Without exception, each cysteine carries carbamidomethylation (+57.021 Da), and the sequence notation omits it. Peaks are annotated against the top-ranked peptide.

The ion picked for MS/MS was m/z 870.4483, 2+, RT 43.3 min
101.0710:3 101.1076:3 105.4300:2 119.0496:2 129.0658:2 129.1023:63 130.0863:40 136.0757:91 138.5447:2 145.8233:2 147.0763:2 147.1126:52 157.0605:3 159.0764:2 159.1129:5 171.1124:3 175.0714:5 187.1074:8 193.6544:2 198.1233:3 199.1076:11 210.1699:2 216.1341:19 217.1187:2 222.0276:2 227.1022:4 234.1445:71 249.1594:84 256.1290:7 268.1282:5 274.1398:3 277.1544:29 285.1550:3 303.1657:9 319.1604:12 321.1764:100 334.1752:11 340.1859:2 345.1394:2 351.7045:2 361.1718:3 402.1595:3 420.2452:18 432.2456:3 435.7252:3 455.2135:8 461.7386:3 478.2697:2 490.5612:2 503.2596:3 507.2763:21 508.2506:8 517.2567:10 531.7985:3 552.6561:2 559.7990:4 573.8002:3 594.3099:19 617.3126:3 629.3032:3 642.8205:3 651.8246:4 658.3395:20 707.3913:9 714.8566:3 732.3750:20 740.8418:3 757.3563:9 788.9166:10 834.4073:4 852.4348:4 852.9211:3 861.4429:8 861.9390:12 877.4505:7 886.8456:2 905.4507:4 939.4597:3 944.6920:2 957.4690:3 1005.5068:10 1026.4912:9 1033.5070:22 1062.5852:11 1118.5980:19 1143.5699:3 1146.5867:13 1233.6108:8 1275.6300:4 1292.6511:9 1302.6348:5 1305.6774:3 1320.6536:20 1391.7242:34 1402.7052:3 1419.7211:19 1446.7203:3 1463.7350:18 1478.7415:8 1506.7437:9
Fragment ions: 147.1126 y1 +K; 234.1445 y2 +S; 321.1764 y3 +S; 420.2452 y4 +V; 507.2763 y5 +S; 594.3099 y6 +S; 707.3913 y7 +L; 1062.5852 y10 +RAQ; 531.7985 y10^2; 1305.6774 y12 +QD; 1463.7350 y14 +GT; 732.3750 y14^2; 788.9166 y15^2 +L; 277.1544 b2 +YL; 334.1752 b3 +G; 834.4073 b7; 905.4507 b8 +A; 1033.5070 b9 +Q; 517.2567 b9^2; 1146.5867 b10 +L; 573.8002 b10^2; 1233.6108 b11 +S; 617.3126 b11^2; 1320.6536 b12 +S; 1419.7211 b13 +V; 1506.7437 b14 +S; 129.1023 y1-18; 130.0863 y1-17; 216.1341 y2-18; 217.1187 y2-17; 303.1657 y3-18; 1446.7203 y14-17; 508.2506 b9-18^2; 1302.6348 b12-18; 651.8246 b12-18^2; 1402.7052 b13-17; 249.1594 a2; 877.4505 a8; 1005.5068 a9; 1118.5980 a10; 1292.6511 a12; 1391.7242 a13; 861.4429 precursor-18^2; 861.9390 precursor-17^2; 147.0763 internal SS-28; 157.0605 internal SS-18; 159.0764 internal GT; 159.1129 internal SV-28; 171.1124 internal LG; 175.0714 internal SS; 187.1074 internal SV; 256.1290 internal SSV-18; 274.1398 internal SSV; 345.1394 internal TQD; 361.1718 internal SSVS; 402.1595 internal GTQD; 101.0710 imm Q; 101.1076 imm K; 136.0757 imm Y
First choice: YLGTQDRAQLSSVSSK
Assignment confidence: firm, 99%
PTMs: none; Mass error: -1.7 ppm; Bonds covered: 14 of 15; From protein: Zinc finger CCCH-type antiviral protein 1 (Zc3hav1, Q3UPF5); Species: Mus musculus; Neutral mass: 1738.882 Da

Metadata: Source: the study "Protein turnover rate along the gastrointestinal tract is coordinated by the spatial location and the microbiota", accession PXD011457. The analysed material came from Mus musculus. Recorded for this sample: fraction: SAX fraction pH 11. The sample was digested using trypsin. The experiment used HCD for fragmentation.